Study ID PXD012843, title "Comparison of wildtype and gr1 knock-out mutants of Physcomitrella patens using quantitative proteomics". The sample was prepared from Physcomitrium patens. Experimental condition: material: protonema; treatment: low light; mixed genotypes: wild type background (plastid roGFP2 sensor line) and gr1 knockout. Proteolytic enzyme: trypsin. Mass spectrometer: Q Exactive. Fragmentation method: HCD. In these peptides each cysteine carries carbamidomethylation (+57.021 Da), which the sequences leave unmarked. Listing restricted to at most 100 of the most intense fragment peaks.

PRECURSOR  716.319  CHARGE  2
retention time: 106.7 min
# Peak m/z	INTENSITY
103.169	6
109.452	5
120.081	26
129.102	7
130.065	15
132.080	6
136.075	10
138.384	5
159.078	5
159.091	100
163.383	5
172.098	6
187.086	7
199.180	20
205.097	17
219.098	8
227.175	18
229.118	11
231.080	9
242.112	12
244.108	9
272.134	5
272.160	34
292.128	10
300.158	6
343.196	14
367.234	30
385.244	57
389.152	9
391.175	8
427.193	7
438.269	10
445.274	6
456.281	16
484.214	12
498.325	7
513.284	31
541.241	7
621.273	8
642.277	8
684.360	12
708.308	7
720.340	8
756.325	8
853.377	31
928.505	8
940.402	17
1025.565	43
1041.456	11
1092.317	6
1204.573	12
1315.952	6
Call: FGWTSPNTGHNVD, 99%
Elemental formula: C63H86N18O21
Monoisotopic mass: 1430.6215 Da
Intensity explained: 34%
Bonds covered: 7 of 12
Species: Physcomitrium patens
Precursor neutral mass: 1430.623 Da
Peak assignments: 120.08 -> imm F; 159.09 -> imm W; 187.09 -> b2-H2O; 205.10 -> b2; 391.18 -> b3; 427.19 -> y8++; 484.21 -> y4; 621.27 -> internal PNTGHN; 642.28 -> y6; 756.33 -> y7; 853.38 -> y8; 940.40 -> y9; 1041.46 -> y10